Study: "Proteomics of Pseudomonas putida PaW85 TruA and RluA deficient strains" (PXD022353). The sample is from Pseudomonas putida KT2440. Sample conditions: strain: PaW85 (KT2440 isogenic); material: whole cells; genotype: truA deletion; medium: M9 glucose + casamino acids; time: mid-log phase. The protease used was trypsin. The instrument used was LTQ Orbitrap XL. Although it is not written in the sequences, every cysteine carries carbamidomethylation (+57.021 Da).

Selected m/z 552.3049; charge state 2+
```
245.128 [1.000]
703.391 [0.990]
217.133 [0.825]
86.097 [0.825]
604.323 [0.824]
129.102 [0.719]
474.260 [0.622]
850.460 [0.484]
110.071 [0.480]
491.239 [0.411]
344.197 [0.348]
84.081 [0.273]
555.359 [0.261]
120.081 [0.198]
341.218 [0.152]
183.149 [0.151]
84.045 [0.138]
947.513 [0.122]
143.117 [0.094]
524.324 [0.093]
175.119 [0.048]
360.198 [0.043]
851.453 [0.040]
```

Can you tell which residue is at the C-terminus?
R (arginine).

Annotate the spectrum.
| m/z | ion |
|---|---|
| 84.045 | immonium Q-NH3 |
| 86.097 | immonium L/I |
| 120.081 | immonium F |
| 129.102 | a2 |
| 175.119 | y1 |
| 217.133 | internal PF-CO |
| 245.128 | internal PF |
| 344.197 | internal VPF |
| 360.198 | y3 |
| 474.260 | y8++ |
| 491.239 | y4 |
| 604.323 | y5 |
| 703.391 | y6 |
| 850.460 | y7 |
| 947.513 | y8 |

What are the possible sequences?
GVPFVIMQGR
P(correct): 99%